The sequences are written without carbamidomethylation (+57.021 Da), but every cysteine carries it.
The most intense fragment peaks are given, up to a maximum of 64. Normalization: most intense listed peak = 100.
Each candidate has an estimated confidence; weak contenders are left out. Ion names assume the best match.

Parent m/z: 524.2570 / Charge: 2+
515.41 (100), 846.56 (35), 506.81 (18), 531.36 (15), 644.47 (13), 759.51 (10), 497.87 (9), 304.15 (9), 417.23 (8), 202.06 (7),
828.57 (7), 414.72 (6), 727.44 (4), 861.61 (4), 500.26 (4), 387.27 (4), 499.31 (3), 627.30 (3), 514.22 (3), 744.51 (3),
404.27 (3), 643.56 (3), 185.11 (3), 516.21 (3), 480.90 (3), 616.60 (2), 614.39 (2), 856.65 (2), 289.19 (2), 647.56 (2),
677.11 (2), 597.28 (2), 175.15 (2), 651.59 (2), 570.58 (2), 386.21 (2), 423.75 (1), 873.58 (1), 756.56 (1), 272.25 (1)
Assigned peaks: 304.15: y2, 417.23: y3, 531.36: y4, 644.47: y5, 759.51: y6, 846.56: y7, 480.90: y8^2+, 202.06: b2, 289.19: b3, 404.27: b4, 744.51: b7, 828.57: y7-H2O, 185.11: b2-NH3, 386.21: b4-H2O, 387.27: b4-NH3, 499.31: b5-H2O, 500.26: b5-NH3, 614.39: b6-NH3, 727.44: b7-NH3, 515.41: prec-H2O^2+
Call: SNSDLNIER [0.99]
Mods: none
Error: +0.2 ppm
Bond coverage: 7 of 8
Source protein: UPF0291 protein SAV1341 (SAV1341, P60074)
Species: Staphylococcus aureus
Neutral mass: 1046.499 Da
Order not shown by the fragments: E8-R9

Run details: This sample is of Staphylococcus aureus subsp. aureus str. Newman origin. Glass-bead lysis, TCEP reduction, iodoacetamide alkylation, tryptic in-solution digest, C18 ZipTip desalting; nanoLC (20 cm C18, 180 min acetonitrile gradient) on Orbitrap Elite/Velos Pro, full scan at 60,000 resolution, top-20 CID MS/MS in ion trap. Recorded for this sample: strain: Newman; material: cells; medium: chemically defined medium without methionine; treatment: methionine addition after methionine deprivation; dose: 10 mM methionine. Cleavage enzyme: trypsin. MS2 resolution: low (0.5 m/z tolerance).